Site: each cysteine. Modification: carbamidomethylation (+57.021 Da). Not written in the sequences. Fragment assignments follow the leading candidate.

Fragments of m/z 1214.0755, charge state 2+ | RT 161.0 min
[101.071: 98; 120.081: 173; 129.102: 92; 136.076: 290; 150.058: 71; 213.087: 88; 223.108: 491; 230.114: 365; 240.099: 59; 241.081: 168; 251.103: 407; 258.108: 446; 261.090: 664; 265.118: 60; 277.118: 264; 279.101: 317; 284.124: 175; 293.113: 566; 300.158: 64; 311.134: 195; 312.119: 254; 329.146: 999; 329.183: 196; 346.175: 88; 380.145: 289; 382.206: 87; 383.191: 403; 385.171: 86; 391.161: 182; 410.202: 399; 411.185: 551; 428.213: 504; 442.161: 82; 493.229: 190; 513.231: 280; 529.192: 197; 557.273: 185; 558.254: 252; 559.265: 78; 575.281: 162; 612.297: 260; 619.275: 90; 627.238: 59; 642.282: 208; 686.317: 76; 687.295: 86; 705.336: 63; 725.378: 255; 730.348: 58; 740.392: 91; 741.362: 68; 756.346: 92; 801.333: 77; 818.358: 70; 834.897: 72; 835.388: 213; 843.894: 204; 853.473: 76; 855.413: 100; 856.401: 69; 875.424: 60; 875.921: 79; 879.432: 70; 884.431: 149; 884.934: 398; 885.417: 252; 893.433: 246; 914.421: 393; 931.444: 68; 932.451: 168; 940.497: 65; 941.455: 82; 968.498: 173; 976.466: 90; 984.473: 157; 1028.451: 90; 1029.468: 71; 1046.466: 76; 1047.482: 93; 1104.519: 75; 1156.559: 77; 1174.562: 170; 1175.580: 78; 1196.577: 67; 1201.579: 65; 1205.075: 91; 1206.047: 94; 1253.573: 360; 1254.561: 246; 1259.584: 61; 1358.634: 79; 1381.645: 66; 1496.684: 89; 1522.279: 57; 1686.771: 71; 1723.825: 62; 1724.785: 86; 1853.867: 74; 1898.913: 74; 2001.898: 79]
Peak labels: y1 +M at 150.058, y2 +E at 279.101, y3 +Y at 442.161, y4 +S at 529.192, y5 +I at 642.282, y6 +V at 741.362, y11 at 1253.573, y12 +K at 1381.645, y13 +D at 1496.684, y15 +NL at 1723.825, b2 +QE at 258.108, b3 +A at 329.146, b4 +V at 428.213, b5 +F at 575.281, b7 +EN at 818.358, b8 +L at 931.444, b9 +D at 1046.466, b10 +K at 1174.562, b15 at 1686.771, b15 2+ at 843.894, b16 2+ +V at 893.433, b17 +I at 1898.913, y2-H2O at 261.090, b2-H2O at 240.099, b2-NH3 at 241.081, b3-H2O at 311.134, b3-NH3 at 312.119, b4-H2O at 410.202, b4-NH3 at 411.185, b5-H2O at 557.273, b5-NH3 at 558.254, b6-H2O at 686.317, b6-NH3 at 687.295, b7-NH3 at 801.333, b8-NH3 at 914.421, b9-H2O at 1028.451, b9-NH3 at 1029.468, b10-H2O at 1156.559, b15-H2O 2+ at 834.897, b15-NH3 2+ at 835.388, b16-H2O 2+ at 884.431, b16-NH3 2+ at 884.934, b17-NH3 2+ at 941.455, b18-H2O 2+ at 984.473, a1 at 101.071, a2 at 230.114, prec-H2O 2+ at 1205.075, int SY-CO at 223.108, int SY at 251.103, int YE-CO at 265.118, int FE at 277.118, int PGE at 284.124, int YE at 293.113, int TQV at 329.183, int SYE at 380.145, int PGET at 385.171, int FEN at 391.161, int ISYE at 493.229, int PGETQ at 513.231, int PGETQV at 612.297, immonium F at 120.081, immonium Y at 136.076
Sequence: QEAVFENLDKPGETQVISYEM (very strong)
Modifications: none; Monoisotopic mass: 2426.1312 Da; Precursor mass error: +2.2 ppm; Explained intensity: 78%; Protein match: Sulfide:quinone oxidoreductase, mitochondrial (SQOR, Q9Y6N5); Organism: Homo sapiens; Measured neutral mass: 2426.136 Da; Residues the ladder does not order: Q1-E2, P11-Q15

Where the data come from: Organism(s): Homo sapiens. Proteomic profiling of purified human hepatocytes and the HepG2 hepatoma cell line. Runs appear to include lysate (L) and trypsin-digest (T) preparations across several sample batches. Conditions of this sample: method: Q Exactive, LC-MS/MS. The technique used to fragment the peptides was HCD.